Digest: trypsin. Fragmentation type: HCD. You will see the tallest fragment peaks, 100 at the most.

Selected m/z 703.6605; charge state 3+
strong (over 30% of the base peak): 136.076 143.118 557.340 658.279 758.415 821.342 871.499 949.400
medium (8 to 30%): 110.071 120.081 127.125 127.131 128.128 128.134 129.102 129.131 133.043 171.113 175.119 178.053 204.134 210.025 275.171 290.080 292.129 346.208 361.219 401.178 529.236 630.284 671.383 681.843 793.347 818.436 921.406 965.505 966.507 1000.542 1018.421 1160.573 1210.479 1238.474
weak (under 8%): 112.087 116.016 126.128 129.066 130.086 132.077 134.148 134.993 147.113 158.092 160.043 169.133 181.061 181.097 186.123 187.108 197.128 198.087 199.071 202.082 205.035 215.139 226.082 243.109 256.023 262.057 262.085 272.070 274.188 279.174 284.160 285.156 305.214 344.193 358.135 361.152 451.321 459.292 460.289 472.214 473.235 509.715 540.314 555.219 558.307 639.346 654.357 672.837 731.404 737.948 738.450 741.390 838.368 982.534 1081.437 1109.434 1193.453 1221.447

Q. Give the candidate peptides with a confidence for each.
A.
#1 REDAGEYQC[Carbamidomethyl]EISNPVSVR [99%]

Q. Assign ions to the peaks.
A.
m/z 112.087: R-NH3 immonium
m/z 129.066: internal AG
m/z 133.043: C(cam) immonium
m/z 136.076: Y immonium
m/z 158.092: y1-NH3
m/z 169.133: internal PV-CO
m/z 175.119: y1
m/z 187.108: internal VS
m/z 197.128: internal PV
m/z 202.082: internal SN
m/z 262.085: internal C[Carbamidomethyl]E-CO
m/z 272.070: internal C[Carbamidomethyl]E-H2O
m/z 274.188: y2
m/z 279.174: y5^2
m/z 284.160: internal PVS
m/z 290.080: internal C[Carbamidomethyl]E
m/z 292.129: internal YQ
m/z 344.193: y3-NH3
m/z 361.219: y3
m/z 401.178: b3
m/z 460.289: y4
m/z 472.214: b4
m/z 529.236: b5
m/z 540.314: y5-NH3
m/z 555.219: b9^2
m/z 557.340: y5
m/z 630.284: a6
m/z 654.357: y6-NH3
m/z 658.279: b6
m/z 671.383: y6
m/z 741.390: y7-NH3
m/z 758.415: y7
m/z 793.347: a7
m/z 821.342: b7
m/z 871.499: y8
m/z 921.406: a8
m/z 949.400: b8
m/z 982.534: y9-H2O
m/z 1000.542: y9
m/z 1081.437: a9
m/z 1109.434: b9
m/z 1160.573: y10
m/z 1210.479: a10
m/z 1221.447: b10-NH3
m/z 1238.474: b10